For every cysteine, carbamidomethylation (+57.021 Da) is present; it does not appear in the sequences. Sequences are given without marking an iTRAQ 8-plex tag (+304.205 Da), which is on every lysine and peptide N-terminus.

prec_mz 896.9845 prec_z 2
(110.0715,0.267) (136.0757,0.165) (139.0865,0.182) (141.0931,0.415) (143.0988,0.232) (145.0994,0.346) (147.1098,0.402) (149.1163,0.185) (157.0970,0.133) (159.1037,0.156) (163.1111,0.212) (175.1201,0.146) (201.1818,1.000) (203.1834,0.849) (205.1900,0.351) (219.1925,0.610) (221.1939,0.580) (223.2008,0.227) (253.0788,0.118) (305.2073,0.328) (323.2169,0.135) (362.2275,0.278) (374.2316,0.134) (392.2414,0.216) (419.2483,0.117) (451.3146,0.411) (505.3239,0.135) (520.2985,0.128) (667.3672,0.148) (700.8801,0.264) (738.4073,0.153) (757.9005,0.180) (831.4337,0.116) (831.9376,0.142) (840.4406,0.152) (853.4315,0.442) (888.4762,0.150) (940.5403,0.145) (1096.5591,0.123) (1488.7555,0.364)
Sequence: GGTFADKDNFL
Certainty: 0.99
Chemical formula: C67[13C]14H125N19[15N]2O24
Calculated mass: 1791.9617 Da
Precursor error: -4.0 ppm
Matched intensity: 21%
Backbone bonds with an ion: 9 of 10
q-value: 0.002
Neutral mass: 1791.954 Da
Peptide ends: one end was not made by the enzyme
Annotation: 362.2275 is b1, 419.2483 is b2, 520.2985 is b3, 667.3672 is b4, 700.8801 is b8++, 738.4073 is b5, 757.9005 is b9++, 831.4337 is b10++, 831.9376 is b10++ isotope, 853.4315 is b6, 888.4762 is precursor-NH3++, 940.5403 is y5

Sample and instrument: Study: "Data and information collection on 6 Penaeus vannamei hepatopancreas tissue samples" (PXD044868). Sample organism: Penaeus vannamei. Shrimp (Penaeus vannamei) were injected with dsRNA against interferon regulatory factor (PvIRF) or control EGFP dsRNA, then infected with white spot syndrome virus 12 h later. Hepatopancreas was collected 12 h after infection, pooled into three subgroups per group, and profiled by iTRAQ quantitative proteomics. Experimental condition: material: hepatopancreas; treatment: white spot syndrome virus infection; time: 12 h post infection. The peptides result from digestion with trypsin. Measured on Q Exactive HF.